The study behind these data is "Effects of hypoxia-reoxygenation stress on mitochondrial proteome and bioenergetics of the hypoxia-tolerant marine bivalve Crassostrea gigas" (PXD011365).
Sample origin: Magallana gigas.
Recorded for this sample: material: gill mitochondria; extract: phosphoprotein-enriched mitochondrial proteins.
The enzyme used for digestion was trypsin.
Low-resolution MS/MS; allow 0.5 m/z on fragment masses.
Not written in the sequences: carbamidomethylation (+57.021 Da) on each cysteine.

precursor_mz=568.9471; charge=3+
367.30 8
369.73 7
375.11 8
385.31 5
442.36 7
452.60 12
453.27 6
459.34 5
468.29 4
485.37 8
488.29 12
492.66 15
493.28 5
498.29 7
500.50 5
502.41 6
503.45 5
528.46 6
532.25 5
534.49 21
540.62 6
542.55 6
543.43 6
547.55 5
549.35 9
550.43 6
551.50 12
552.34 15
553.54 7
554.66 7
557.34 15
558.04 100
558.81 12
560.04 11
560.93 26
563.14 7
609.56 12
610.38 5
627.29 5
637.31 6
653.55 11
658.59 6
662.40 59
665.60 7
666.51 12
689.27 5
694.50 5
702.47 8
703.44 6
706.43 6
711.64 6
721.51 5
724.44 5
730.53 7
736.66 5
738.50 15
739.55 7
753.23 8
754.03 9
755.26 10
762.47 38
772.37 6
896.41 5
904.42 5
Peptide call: ASLESAETDVDVLEAR (fairly confident)
Modified residues: none; Elemental formula: C70H117N19O30; Calculated monoisotopic mass: 1703.8214 Da; Matched intensity: 8%; Bond coverage: 3 of 15; Protein's organism: Magallana gigas
Interpreted peaks:
* 375.11 = y3
* 452.60 = b9^2+
* 488.29 = y4 or b5
* 609.56 = y11^2+ or b12^2+
* 702.47 = y6
* 904.42 = b9